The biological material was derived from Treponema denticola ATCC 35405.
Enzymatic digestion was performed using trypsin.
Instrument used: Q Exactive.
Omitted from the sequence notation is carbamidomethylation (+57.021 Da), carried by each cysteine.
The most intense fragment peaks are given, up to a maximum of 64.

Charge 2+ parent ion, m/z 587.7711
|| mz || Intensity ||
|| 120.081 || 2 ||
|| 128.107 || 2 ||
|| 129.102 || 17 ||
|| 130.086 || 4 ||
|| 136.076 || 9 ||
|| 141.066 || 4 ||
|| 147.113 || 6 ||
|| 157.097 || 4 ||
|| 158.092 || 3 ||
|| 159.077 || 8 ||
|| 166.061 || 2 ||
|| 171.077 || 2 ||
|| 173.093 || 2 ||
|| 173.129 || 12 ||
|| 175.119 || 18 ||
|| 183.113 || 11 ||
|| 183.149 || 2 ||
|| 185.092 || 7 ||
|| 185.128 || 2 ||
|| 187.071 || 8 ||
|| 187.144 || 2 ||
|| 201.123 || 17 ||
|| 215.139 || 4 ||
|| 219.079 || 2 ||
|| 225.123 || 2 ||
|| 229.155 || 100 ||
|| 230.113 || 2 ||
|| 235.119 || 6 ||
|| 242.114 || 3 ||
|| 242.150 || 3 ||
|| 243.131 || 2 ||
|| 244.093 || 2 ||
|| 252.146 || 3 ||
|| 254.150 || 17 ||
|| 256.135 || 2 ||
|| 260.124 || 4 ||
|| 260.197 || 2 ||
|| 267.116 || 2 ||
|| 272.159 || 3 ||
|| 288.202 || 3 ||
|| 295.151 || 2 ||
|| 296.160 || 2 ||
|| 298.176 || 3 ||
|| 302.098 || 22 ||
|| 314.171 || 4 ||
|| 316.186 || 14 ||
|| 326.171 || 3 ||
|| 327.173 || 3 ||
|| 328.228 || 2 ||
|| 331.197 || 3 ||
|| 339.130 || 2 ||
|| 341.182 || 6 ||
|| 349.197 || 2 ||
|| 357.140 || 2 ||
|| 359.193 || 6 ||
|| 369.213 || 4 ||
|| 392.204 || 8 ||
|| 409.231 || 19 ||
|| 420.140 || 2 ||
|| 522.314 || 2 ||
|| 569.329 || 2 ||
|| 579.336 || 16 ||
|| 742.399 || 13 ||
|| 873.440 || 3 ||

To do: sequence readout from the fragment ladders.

The precursor has m/z 587.7711 and charge 2+, which gives a neutral mass of 1173.528 Da.

From a start of water plus a proton (19.018), the y ions read from the C-terminal end:
y1 175.119: +156.101 = R
y3 409.231: +234.112 = maybe A + Y, or F + S, or H + P; order not shown
y4 522.314: +113.083 = L/I
y5 579.336: +57.022 = G
y6 742.399: +163.063 = Y
y7 873.440: +131.041 = M
Whole peptide (MH+) minus the last y ion: 301.09 = maybe D + W; order not shown

From the N-terminus, the b series, with one proton (1.007) as its origin:
b 187.071: +186.064 = maybe W, or A + D, or E + G; order not shown
b 302.098: +115.027 = D

Reading, N- to C-terminus: [186.064 Da]DMYGL[234.112 Da]R (unresolved stretches are given as masses). L is written for L/I.

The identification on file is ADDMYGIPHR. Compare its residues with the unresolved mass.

186.064 = AD (calculated 186.064)
234.112 = PH (calculated 234.112)
Total: 1173.524 Da calculated, 1173.528 Da from the precursor.

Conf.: 99%
Fragment matches: 136.076 = Imm-Y | 158.092 = y1-NH3 | 159.077 = a2 | 175.119 = y1 | 187.071 = b2 | 295.151 = y2-NH3 | 302.098 = b3 | 392.204 = y3-NH3 | 409.231 = y3 | 522.314 = y4 | 579.336 = y5 | 742.399 = y6 | 873.440 = y7